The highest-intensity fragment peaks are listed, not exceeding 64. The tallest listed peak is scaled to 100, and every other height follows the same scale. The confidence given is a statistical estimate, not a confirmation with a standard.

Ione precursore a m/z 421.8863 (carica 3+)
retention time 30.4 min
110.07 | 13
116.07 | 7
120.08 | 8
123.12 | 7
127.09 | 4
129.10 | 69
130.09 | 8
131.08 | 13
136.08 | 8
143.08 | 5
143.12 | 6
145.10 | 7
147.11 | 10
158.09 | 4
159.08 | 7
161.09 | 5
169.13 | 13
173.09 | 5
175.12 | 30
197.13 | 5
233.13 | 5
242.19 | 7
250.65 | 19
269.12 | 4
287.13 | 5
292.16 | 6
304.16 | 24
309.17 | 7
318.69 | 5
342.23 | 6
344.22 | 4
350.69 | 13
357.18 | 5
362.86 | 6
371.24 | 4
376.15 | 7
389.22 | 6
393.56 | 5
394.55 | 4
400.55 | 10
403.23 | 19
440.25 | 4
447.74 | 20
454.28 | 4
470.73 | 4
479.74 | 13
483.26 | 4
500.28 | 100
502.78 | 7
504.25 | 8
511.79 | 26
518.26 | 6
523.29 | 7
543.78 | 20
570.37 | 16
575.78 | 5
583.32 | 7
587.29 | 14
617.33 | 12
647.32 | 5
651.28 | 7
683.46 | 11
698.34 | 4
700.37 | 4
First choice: IKM(ox)IDM(ox)PVER 99%
Mods: oxidation on M3 and oxidation on M6; Elemental formula: C53H94N14O17S2; Theoretical neutral mass: 1262.6363 Da; Matched intensity: 43%; Organism: Homo sapiens
Ion assignments: 175.12 [y1 +R], 304.16 [y2 +E], 403.23 [y3 +V], 500.28 [y4 +P], 250.65 [y4^2], 647.32 [y5 +M(ox)], 575.78 [y9^2], 242.19 [b2 +IK], 389.22 [b3 +M(ox)], 617.33 [b5 +ID], 309.17 [b5^2], 158.09 [y1-17], 287.13 [y2-17], 483.26 [y4-17], 583.32 [y5-64], 698.34 [y6-64], 543.78 [y9-64^2], 700.37 [b6-64], 400.55 [precursor-64^3], 376.15 [int(M(ox)ID)], 504.25 [int(KM(ox)ID)]

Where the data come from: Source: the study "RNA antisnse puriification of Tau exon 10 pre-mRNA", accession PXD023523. Sample organism: Homo sapiens. Digested with trypsin. Instrument = Q Exactive HF; fragmentation = HCD.